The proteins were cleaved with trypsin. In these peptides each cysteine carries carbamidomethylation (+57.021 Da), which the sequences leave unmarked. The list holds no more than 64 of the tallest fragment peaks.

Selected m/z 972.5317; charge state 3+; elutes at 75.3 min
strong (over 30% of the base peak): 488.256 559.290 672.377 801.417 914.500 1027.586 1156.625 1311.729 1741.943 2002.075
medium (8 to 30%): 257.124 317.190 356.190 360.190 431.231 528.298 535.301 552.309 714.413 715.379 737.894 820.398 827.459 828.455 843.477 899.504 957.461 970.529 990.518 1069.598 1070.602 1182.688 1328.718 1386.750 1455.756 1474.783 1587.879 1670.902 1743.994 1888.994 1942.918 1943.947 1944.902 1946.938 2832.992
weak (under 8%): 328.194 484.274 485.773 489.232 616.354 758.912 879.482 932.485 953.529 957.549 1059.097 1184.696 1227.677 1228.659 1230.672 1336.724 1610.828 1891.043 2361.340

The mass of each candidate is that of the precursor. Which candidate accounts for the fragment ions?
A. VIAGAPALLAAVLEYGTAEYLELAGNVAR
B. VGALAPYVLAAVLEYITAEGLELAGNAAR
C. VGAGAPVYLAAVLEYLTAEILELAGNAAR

Option C, VGAGAPVYLAAVLEYLTAEILELAGNAAR. Matched b and y ions by option: 0 for A, 8 for B and 24 for C.

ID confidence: near certain, 99%
Peak annotations: 257.124: NAA internal, 317.190: y3, 328.194: a5, 356.190: b5, 360.190: PVY internal, 431.231: y4, 488.256: y5, 552.309: b7, 559.290: y6, 672.377: y7, 715.379: b8, 801.417: y8, 828.455: b9, 899.504: b10, 914.500: y9, 970.529: b11, 1027.586: y10, 1069.598: b12, 1070.602: b12 iso1, 1156.625: y11, 1182.688: b13, 1227.677: y12, 1311.729: b14, 1328.718: y13, 1474.783: b15, 1587.879: b16, 1670.902: b17-H2O, 1741.943: b18-H2O, 1888.994: b19, 2002.075: b20